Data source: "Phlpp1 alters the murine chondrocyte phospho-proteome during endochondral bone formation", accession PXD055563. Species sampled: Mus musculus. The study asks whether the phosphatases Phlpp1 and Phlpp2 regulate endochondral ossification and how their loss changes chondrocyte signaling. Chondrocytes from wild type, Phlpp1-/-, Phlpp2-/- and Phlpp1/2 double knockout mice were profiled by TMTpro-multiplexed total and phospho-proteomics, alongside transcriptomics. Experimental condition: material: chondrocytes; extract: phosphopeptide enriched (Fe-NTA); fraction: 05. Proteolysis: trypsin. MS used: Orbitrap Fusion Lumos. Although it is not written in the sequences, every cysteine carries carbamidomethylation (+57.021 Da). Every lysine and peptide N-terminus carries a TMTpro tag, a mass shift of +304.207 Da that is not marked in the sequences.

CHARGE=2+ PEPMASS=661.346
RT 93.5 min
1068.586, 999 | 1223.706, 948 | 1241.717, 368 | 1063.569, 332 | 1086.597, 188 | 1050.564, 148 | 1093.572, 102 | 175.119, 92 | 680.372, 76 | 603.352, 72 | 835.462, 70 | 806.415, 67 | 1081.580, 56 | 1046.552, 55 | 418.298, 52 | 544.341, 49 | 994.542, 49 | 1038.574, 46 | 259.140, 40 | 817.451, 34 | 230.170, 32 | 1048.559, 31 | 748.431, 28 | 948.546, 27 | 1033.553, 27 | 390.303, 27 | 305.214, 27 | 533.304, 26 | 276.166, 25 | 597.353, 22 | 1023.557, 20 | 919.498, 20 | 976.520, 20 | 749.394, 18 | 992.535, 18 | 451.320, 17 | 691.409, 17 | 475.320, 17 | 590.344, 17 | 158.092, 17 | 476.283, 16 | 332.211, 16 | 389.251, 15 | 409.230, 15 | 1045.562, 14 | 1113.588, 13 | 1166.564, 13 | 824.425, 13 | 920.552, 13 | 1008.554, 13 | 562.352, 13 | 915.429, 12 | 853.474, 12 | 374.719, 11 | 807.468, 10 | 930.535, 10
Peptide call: LGS(ph)FGSITR - confident
PTMs: phosphorylation on S3 | Calculated monoisotopic mass: 1320.6764 Da | Matched intensity: 16% | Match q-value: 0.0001 | From protein: Filamin-C (Flnc, Q8VHX6) | Residues: 2232-2240 | Stretches of unproven order: none
Assignments: y1 at 175.119, y2 at 276.166, y3 at 389.251, y4 at 476.283, y5 at 533.304, y6 at 680.372, b1 at 418.298, b2 at 475.320, y1-17 at 158.092, y2-17 at 259.140, y7-98 at 749.394, y8-98 at 806.415, b3-98 at 544.341, b4-98 at 691.409, b5-98 at 748.431, b6-98 at 835.462, b6-18 at 915.429, b7-98 at 948.546, a1 at 390.303, intact tag at 305.214